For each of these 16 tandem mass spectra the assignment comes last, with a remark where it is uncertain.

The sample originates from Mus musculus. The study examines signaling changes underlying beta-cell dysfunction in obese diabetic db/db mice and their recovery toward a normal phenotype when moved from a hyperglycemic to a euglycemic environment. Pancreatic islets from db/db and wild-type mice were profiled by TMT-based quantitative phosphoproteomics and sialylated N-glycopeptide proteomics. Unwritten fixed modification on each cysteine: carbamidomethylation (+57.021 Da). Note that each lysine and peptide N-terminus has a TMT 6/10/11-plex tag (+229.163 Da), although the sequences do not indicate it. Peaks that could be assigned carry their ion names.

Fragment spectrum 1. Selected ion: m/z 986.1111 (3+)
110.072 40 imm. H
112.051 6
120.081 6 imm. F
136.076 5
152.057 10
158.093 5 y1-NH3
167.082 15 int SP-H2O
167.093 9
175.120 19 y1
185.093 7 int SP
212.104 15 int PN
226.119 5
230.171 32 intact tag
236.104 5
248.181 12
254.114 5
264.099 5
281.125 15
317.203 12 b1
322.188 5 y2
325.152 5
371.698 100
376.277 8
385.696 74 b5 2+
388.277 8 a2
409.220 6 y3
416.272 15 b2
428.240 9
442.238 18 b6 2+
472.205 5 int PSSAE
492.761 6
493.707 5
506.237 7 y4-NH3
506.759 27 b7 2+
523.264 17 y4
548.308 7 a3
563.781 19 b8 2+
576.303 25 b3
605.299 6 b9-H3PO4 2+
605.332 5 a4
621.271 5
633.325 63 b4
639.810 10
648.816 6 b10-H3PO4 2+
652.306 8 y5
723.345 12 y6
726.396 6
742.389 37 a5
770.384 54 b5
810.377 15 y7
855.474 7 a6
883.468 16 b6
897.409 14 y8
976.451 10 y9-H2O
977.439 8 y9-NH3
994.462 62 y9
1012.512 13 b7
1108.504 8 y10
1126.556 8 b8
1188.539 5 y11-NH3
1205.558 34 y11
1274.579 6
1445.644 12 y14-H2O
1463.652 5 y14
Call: SVCGHLENT[Phospho]SVGNSPNPSSAENSFR (possible, 55%); alternatively SVCGHLENTSVGNS[Phospho]PNPSSAENSFR (unlikely, 25%); alternatively SVCGHLENTS[Phospho]VGNSPNPSSAENSFR (unlikely, 20%)
The fragments leave the site open.
Taxon: Mus musculus

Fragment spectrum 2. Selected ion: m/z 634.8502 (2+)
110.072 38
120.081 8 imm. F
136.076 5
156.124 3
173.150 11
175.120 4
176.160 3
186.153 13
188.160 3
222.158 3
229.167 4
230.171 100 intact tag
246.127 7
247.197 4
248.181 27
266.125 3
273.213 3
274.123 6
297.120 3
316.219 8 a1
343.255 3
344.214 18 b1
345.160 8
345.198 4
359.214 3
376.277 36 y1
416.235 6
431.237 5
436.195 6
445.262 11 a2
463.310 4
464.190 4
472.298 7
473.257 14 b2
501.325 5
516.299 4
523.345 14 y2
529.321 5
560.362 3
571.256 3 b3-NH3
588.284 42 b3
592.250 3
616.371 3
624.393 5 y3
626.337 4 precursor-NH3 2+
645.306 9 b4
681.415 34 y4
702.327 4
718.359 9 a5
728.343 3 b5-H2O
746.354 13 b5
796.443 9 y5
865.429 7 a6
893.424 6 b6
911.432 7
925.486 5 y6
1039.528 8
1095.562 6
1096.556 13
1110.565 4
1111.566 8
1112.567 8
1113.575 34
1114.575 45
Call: NQ[Deamidated]N[Deamidated]GTFK (probable, 95%)
Precursor error: +3.5 ppm
Taxon: Mus musculus
Residues the ladder does not order: none

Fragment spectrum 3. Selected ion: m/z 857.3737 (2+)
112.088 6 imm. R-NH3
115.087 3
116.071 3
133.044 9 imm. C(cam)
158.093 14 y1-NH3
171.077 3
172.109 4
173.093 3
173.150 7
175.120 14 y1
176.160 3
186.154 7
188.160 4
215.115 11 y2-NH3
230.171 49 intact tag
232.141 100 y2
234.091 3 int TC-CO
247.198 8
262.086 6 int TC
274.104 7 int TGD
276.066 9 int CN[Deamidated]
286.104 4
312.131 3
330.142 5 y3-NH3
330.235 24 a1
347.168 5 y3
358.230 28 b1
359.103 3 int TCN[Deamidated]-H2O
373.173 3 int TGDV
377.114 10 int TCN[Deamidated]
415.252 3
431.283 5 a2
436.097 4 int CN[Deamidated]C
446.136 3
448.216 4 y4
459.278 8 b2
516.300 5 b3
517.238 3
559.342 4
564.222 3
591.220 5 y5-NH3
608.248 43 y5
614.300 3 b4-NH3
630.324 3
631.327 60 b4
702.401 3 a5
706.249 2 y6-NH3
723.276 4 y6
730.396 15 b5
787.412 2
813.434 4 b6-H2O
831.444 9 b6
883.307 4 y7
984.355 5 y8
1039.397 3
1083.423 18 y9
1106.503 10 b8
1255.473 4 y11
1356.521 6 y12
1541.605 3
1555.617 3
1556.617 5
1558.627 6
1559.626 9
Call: QTGDVTCN[Deamidated]CTDGR (confident, 99%)
Precursor error: +1.8 ppm
Taxon: Mus musculus
Residues the ladder does not order: none

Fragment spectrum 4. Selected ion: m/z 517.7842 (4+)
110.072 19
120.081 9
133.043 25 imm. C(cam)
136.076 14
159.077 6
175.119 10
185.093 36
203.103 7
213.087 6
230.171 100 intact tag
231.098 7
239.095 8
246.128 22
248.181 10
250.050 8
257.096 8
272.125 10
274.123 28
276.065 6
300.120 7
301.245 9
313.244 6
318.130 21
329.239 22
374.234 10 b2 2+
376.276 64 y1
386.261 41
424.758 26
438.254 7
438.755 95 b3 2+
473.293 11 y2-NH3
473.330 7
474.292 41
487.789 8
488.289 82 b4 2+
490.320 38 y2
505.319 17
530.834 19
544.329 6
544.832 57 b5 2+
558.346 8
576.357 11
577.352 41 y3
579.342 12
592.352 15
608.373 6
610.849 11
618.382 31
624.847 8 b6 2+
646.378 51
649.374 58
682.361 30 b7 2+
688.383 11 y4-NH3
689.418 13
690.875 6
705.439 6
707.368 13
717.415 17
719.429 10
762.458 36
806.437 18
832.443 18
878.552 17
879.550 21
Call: KCEVLCN[Deamidated]QSNK (probable, 95%)
Precursor error: +0.8 ppm
Taxon: Mus musculus
Residues the ladder does not order: K1-C2

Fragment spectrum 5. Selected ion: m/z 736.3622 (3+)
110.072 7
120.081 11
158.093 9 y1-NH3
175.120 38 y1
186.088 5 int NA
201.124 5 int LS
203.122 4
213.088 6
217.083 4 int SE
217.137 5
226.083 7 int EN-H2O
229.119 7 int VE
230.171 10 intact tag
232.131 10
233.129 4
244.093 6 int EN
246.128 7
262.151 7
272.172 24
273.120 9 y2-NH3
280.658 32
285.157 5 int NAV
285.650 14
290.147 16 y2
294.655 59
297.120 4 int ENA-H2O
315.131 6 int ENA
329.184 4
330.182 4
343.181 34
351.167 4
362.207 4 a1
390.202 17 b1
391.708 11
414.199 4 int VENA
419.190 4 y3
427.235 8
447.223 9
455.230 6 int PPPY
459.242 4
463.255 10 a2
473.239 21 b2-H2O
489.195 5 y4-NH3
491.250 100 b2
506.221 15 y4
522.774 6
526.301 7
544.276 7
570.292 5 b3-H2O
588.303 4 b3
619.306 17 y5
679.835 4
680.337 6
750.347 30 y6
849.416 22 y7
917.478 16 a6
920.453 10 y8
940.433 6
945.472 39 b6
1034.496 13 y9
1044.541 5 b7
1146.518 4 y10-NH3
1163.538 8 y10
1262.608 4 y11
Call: CTPPPYVENAVMLSEN[Deamidated]R (confident, 99%)
Precursor error: +2.1 ppm
Taxon: Mus musculus
Residues the ladder does not order: P4-Y6

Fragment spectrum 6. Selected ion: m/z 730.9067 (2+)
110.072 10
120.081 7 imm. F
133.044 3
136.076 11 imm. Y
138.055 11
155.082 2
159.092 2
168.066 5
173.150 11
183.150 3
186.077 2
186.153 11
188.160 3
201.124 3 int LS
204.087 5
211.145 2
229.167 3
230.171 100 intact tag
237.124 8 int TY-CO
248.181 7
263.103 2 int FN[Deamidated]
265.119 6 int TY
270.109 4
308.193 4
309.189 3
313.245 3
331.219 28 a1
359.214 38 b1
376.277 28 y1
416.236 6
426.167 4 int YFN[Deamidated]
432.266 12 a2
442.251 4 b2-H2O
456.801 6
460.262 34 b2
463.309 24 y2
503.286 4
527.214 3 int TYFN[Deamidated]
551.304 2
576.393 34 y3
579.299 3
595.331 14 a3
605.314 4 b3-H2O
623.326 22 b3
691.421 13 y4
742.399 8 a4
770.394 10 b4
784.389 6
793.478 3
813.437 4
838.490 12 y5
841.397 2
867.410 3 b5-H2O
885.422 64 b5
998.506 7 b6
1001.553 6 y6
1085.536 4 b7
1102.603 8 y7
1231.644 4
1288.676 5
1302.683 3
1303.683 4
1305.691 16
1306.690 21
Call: ETYFN[Deamidated]LSK (confident, 99%)
Precursor error: +1.6 ppm
Taxon: Mus musculus
Residues the ladder does not order: none

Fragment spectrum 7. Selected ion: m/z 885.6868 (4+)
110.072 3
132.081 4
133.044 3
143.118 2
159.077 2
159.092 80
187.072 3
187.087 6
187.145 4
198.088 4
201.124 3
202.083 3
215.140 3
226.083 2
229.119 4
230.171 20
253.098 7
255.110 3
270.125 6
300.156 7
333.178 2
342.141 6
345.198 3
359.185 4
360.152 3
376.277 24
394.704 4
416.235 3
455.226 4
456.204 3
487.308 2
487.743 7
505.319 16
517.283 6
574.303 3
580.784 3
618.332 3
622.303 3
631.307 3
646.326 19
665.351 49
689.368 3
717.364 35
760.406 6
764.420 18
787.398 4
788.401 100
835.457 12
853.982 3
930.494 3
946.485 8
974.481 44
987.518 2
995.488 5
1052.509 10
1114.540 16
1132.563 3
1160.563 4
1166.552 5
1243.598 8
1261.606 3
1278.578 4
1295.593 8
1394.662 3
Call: unknown

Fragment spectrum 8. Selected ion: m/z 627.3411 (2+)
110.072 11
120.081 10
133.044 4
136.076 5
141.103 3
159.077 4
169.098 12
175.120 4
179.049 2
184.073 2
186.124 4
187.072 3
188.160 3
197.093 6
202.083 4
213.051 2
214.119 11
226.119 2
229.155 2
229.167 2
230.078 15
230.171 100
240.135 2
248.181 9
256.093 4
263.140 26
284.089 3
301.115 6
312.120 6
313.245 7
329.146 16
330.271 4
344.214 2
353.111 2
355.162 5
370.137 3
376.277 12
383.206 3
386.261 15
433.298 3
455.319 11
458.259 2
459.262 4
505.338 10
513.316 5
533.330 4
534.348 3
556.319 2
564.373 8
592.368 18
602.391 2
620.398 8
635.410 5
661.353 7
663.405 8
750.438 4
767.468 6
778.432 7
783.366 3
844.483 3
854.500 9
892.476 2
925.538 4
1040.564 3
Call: no confident match

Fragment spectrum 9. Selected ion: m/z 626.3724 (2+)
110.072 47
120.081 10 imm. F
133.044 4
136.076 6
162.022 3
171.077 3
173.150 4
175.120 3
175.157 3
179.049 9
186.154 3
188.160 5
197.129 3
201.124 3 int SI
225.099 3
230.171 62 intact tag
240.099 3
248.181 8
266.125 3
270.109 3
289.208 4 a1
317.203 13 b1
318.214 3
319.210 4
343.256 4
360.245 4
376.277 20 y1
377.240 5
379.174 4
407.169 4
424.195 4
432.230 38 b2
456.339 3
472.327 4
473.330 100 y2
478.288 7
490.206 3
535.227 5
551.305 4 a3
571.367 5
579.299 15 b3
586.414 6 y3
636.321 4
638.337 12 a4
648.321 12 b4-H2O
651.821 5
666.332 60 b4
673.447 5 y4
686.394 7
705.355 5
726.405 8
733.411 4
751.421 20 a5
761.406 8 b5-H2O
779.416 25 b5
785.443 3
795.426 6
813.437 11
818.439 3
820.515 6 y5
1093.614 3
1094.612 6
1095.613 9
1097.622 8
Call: SN[Deamidated]FSIPK (probable, 90%); alternatively SN[Deamidated]FSLPK (unlikely, 5%)
Mass alone cannot separate the I and L versions.
Precursor error: +2.1 ppm
Residues the ladder does not order: none

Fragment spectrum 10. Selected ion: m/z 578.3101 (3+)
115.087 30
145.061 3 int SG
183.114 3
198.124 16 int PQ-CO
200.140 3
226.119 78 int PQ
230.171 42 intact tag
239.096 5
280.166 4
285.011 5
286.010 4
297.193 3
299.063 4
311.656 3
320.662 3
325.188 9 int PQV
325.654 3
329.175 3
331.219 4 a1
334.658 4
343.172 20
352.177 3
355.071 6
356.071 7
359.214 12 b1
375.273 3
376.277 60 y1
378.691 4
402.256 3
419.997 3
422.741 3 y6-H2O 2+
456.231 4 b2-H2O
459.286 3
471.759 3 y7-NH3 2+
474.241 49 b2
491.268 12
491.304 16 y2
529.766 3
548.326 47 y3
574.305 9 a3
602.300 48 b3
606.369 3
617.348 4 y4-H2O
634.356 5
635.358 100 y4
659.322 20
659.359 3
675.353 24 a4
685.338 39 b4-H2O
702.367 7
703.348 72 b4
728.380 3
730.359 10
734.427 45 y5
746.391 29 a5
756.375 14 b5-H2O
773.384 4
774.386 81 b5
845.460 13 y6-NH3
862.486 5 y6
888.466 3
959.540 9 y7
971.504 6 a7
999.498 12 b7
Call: EN[Deamidated]QTAPQVSGDK (confident, 98%)
Precursor error: +2.3 ppm
Taxon: Mus musculus
Residues the ladder does not order: none

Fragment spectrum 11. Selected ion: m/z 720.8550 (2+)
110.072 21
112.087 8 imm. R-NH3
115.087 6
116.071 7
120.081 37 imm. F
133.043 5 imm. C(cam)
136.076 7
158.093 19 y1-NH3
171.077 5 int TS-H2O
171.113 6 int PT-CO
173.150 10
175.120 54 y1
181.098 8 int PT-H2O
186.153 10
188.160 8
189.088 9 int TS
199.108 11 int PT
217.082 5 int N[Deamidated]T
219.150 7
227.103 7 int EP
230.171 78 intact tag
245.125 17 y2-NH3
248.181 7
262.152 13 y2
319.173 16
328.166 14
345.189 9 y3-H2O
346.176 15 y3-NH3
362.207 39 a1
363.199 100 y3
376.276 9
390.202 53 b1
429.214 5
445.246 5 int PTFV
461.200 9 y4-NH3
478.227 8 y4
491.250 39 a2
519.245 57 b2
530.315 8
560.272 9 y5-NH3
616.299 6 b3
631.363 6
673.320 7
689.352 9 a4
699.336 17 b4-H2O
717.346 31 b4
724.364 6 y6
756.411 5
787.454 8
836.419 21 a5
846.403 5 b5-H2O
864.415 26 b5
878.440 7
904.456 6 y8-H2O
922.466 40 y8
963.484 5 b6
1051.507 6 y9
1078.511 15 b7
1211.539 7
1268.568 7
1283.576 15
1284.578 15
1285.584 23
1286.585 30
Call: CEPTFVN[Deamidated]TSR (confident, 99%)
Precursor error: +2.6 ppm
Taxon: Mus musculus
Residues the ladder does not order: none

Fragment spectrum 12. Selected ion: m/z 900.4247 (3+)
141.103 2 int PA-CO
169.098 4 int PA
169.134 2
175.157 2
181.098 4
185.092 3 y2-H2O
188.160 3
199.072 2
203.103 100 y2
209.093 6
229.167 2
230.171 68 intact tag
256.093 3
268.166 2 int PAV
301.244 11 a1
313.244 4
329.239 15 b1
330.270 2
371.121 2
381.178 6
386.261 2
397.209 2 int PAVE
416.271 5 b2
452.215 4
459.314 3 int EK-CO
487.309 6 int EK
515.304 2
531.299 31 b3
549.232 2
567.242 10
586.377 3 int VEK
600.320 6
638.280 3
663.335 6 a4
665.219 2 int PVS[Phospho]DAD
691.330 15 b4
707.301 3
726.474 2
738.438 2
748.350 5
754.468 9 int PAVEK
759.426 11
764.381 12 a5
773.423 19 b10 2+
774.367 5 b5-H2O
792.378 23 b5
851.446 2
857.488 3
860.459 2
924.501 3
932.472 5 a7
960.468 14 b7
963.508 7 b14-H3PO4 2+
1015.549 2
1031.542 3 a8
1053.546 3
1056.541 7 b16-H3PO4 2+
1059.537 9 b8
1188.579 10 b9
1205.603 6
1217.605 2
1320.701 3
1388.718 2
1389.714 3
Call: VSDCTPAVEKPVS[Phospho]DADASEPS (probable, 95%)
Precursor error: +2.7 ppm
Taxon: Mus musculus
Residues the ladder does not order: P6-A7, P11-E19, P20-S21

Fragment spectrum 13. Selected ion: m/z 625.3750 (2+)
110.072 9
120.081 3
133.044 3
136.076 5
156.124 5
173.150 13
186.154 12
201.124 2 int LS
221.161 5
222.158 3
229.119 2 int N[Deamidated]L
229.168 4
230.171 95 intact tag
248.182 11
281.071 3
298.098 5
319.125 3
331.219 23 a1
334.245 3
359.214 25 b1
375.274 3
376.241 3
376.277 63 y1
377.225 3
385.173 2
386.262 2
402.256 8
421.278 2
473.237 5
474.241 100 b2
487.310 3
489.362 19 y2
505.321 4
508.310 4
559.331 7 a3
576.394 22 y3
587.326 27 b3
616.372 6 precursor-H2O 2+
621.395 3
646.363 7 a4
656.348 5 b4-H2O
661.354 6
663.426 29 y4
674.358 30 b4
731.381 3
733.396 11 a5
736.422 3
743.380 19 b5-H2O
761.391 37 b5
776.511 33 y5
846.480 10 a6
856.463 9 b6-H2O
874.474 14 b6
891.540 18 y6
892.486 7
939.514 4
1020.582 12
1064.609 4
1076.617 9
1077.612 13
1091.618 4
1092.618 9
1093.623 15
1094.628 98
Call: Q[Deamidated]N[Deamidated]LSSIK (confident, 99%)
Precursor error: +1.9 ppm
Residues the ladder does not order: none

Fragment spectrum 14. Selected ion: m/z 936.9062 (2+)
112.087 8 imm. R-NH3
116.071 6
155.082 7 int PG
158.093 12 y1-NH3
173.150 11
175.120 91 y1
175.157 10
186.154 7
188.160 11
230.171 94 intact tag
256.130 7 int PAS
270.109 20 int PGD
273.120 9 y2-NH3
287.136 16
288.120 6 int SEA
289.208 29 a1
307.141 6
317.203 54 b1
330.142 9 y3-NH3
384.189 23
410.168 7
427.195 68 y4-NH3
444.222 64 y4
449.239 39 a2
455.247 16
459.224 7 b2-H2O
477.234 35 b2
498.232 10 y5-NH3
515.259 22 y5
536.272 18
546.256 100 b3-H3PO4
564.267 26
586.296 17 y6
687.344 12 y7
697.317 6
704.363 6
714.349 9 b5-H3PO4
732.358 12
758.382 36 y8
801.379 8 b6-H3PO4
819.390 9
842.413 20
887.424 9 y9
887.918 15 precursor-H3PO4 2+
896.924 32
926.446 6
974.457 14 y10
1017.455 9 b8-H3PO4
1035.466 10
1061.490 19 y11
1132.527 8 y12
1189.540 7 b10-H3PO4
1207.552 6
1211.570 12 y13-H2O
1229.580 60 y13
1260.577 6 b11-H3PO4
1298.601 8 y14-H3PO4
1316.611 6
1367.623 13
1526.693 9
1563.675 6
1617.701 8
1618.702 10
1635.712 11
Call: SCS[Phospho]PASSEATAAPGDR (probable, 95%)
Precursor error: +2.9 ppm
Taxon: Mus musculus
Residues the ladder does not order: P13-D15

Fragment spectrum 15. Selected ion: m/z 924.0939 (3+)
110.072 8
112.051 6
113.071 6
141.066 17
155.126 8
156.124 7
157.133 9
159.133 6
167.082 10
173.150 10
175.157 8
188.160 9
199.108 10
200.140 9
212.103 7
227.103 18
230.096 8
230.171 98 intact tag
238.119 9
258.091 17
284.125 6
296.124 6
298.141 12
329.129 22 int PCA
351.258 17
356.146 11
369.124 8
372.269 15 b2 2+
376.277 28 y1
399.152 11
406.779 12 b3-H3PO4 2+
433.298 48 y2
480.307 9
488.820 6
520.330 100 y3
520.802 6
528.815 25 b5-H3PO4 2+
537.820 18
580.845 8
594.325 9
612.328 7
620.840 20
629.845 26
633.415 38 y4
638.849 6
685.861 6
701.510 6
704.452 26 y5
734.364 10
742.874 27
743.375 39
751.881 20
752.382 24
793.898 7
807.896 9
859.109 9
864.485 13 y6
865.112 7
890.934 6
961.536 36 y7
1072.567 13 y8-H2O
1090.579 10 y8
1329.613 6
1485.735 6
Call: KRS[Phospho]EDS[Phospho]DEDEPCAISGK (confident, 99%)
Precursor error: +2.2 ppm
Taxon: Mus musculus
Residues the ladder does not order: K1-R2, S3-D9

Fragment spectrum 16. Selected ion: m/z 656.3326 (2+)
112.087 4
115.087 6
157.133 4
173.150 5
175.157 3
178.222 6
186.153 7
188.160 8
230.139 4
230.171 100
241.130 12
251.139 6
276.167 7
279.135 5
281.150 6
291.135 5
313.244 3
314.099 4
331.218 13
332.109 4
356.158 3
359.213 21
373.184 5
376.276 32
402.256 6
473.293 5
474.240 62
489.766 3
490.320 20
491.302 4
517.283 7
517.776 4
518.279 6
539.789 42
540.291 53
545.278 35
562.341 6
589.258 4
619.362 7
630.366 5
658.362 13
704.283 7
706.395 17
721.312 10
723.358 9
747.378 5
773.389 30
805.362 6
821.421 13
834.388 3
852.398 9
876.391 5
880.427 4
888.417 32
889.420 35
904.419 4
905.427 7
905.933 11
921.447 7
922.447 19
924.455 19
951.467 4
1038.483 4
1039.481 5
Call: no reliable match